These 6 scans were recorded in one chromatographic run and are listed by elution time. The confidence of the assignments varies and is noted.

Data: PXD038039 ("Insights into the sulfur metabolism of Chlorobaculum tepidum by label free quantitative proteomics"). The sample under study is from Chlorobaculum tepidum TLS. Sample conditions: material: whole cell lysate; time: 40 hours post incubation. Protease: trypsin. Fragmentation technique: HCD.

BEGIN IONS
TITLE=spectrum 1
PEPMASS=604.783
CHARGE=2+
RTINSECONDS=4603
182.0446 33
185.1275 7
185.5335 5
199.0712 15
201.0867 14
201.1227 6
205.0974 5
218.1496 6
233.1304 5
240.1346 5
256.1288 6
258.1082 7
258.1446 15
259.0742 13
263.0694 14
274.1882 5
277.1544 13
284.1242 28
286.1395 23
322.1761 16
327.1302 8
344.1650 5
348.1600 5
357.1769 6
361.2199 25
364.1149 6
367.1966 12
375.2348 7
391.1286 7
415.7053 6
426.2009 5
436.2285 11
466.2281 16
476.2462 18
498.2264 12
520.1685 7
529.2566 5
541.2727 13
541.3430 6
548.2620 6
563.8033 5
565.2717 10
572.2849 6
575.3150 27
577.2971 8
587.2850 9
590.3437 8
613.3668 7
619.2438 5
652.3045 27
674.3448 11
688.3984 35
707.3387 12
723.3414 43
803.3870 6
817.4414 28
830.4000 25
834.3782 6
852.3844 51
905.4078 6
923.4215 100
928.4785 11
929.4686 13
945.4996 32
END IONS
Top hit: DGIAEASENFR [confident, 99%]
Bonds covered: 6 of 10; Source protein: ABC transporter, ATP-binding protein CydD (cydD, Q8KBG6)
Identified fragments: 258.1446 is a3 | 286.1395 is b3 | 357.1769 is b4 | 436.2285 is y3 | 565.2717 is y4 | 652.3045 is y5 | 723.3414 is y6 | 834.3782 is y7-18 | 852.3844 is y7 | 905.4078 is y8-18 | 923.4215 is y8
Probably co-isolated: DM[Oxidation]QELVDSVR (2+, m/z 604.29): 263.0694 is b2 | 274.1882 is y2 | 361.2199 is y3 | 391.1286 is b3 | 476.2462 is y4 | 520.1685 is b4 | 575.3150 is y5 | 688.3984 is y6 | 817.4414 is y7 | 945.4996 is y8

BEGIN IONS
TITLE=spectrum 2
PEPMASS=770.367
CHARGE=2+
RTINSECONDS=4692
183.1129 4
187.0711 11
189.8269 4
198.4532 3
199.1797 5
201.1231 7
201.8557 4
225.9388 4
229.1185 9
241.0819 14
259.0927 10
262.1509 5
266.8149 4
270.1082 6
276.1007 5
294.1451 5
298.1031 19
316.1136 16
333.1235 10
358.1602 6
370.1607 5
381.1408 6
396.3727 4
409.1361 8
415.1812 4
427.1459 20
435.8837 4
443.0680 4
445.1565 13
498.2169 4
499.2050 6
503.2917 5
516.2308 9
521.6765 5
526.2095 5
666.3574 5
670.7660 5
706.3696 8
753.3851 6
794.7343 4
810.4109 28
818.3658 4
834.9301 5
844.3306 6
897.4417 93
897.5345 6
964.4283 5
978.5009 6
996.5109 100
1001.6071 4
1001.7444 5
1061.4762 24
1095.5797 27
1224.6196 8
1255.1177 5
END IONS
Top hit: EGEEVVSGSYGAISR [confident, 99%]
Bonds covered: 10 of 14; Source protein: Membrane fusion efflux protein, putative (CT1348, Q8KCR5)
Identified fragments: 183.1129 is internal IS-18 | 187.0711 is b2 | 201.1231 is internal IS | 229.1185 is internal EV | 241.0819 is internal EE-18 | 259.0927 is internal EE | 262.1509 is y2 | 298.1031 is b3-18 | 316.1136 is b3 | 358.1602 is internal EEV | 415.1812 is internal GEEV | 427.1459 is b4-18 | 445.1565 is b4 | 503.2917 is y5 | 526.2095 is b5-18 | 666.3574 is y6 | 753.3851 is y7 | 810.4109 is y8 | 897.4417 is y9 | 978.5009 is y10-18 | 996.5109 is y10 | 1095.5797 is y11 | 1224.6196 is y12

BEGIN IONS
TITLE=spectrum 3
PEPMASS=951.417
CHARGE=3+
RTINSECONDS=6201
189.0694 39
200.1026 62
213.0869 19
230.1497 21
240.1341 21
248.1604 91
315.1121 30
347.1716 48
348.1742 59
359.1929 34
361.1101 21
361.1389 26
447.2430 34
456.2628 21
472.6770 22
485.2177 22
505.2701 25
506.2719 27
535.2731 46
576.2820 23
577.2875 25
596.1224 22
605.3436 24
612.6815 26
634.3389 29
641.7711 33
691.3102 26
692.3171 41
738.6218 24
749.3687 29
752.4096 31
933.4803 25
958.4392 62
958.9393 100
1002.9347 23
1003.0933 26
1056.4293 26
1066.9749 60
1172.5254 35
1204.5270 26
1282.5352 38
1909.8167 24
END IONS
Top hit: GMGSLGAM[Oxidation]SEPEGSSDRYFQDVSAETK [possible, 60%]
Identified fragments: 189.0694 is b2 | 230.1497 is y2-18 | 248.1604 is y2 | 315.1121 is b4-18 | 359.1929 is y3-18 | 361.1389 is internal EGSS | 485.2177 is b6-18 | 535.2731 is y5 | 634.3389 is y6 | 749.3687 is y7 | 958.4392 is y17(2+) | 958.9393 is y17(2+) 13C

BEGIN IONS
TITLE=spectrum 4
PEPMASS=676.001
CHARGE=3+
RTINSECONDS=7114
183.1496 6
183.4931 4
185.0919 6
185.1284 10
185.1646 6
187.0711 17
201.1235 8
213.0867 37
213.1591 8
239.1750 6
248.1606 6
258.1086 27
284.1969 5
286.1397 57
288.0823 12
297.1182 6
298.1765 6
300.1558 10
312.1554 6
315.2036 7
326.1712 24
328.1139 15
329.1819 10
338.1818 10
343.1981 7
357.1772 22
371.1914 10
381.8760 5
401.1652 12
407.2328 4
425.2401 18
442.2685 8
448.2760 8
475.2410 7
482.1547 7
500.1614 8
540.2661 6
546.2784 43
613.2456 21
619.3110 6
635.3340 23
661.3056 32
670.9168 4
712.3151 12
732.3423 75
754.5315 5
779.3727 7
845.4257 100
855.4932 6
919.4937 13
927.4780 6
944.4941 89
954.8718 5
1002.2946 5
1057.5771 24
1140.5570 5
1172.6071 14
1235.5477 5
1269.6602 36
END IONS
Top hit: VADALGDDPDIVIADAHYR [confident, 99%]
Bonds covered: 12 of 18; Source protein: Ferrous iron transport protein B (feoB-1, Q8KBP3)
Identified fragments: 185.0919 is internal DP-28 | 185.1284 is internal AL | 185.1646 is internal IV-28 | 187.0711 is internal AD | 213.0867 is internal DP | 213.1591 is internal IV | 258.1086 is internal ADA | 284.1969 is internal VIA | 286.1397 is b3 | 288.0823 is internal GDD | 300.1558 is internal DAL | 326.1712 is internal PDI | 328.1139 is internal DDP | 329.1819 is a4 | 338.1818 is y2 | 357.1772 is b4 | 371.1914 is internal ADAL | 401.1652 is internal LGDD | 425.2401 is internal PDIV | 475.2410 is y3 | 546.2784 is y4 | 635.3340 is y11(2+) | 661.3056 is y5 | 732.3423 is y6 | 845.4257 is y7 | 944.4941 is y8 | 1057.5771 is y9 | 1172.6071 is y10 | 1269.6602 is y11

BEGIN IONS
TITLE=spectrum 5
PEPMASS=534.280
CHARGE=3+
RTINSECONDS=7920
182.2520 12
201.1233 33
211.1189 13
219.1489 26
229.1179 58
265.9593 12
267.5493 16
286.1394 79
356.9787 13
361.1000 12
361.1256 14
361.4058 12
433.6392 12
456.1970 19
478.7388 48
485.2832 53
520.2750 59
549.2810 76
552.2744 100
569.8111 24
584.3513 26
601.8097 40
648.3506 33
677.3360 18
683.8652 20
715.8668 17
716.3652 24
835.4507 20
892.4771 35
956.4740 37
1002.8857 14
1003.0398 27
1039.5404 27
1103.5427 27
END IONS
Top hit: GIDLVFGGGHVGLM[Oxidation]GR [probable, 90%]
Bonds covered: 7 of 15; Source protein: Cytokinin riboside 5'-monophosphate phosphoribohydrolase (CT1272, Q8KCY5)
Identified fragments: 201.1233 is internal ID-28 | 229.1179 is internal ID | 286.1394 is b3 | 478.7388 is y10(2+) | 485.2832 is y5-64 | 520.2750 is y11-64(2+) | 549.2810 is y5 | 552.2744 is y11(2+) | 569.8111 is y12-64(2+) | 584.3513 is y6-64 | 601.8097 is y12(2+) | 648.3506 is y6 | 683.8652 is y14-64(2+) | 715.8668 is y14(2+) | 716.3652 is y14(2+) 13C | 835.4507 is y9-64 | 892.4771 is y10-64 | 956.4740 is y10 | 1039.5404 is y11-64 | 1103.5427 is y11

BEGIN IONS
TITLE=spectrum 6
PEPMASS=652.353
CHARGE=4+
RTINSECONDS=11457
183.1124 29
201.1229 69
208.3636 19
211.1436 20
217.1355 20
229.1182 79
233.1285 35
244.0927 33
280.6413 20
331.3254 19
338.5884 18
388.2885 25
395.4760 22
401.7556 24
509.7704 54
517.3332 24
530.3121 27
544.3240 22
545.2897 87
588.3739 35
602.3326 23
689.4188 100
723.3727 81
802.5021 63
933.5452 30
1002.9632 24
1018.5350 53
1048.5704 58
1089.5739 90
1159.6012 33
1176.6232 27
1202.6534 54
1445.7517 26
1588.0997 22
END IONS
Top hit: IDPYLRPLYDALQDMLTAEKLK [likely, 80%] / IDPYLRPYLDALQDMLTAEKLK [unlikely, 5%]
Two adjacent residues could be the other way round.
Identified fragments, assuming the first: 201.1229 is a2 | 211.1436 is internal PL | 229.1182 is b2 | 244.0927 is internal QD | 388.2885 is y3 | 401.7556 is y7(2+) | 517.3332 is y4 | 530.3121 is internal PYLR | 588.3739 is y5 | 689.4188 is y6 | 802.5021 is y7 | 933.5452 is y8 | 1048.5704 is y9 | 1159.6012 is y10-17 | 1176.6232 is y10